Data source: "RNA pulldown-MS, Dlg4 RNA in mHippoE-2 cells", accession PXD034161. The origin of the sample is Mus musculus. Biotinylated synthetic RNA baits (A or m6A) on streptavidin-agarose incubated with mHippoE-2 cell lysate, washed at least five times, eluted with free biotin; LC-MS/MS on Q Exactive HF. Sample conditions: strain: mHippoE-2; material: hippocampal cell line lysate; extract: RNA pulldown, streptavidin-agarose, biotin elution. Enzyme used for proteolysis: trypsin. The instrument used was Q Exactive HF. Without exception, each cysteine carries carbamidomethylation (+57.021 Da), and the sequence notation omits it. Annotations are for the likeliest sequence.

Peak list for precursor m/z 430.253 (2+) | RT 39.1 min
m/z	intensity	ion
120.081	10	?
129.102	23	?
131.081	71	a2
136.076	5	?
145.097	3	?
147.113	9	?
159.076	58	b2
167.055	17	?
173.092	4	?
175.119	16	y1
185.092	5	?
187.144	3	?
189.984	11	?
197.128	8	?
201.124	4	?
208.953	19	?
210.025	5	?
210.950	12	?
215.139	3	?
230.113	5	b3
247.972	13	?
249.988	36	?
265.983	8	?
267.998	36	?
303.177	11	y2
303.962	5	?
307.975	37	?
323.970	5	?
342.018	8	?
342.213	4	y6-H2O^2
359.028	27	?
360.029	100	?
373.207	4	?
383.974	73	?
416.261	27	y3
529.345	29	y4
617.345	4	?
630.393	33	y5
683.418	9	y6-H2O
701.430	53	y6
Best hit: SAATLIQR (prob. 99%)
Mods: none
Elemental formula: C36H66N12O12
Backbone bonds with an ion: 6 of 7
Organism: Mus musculus
Neutral mass: 858.491 Da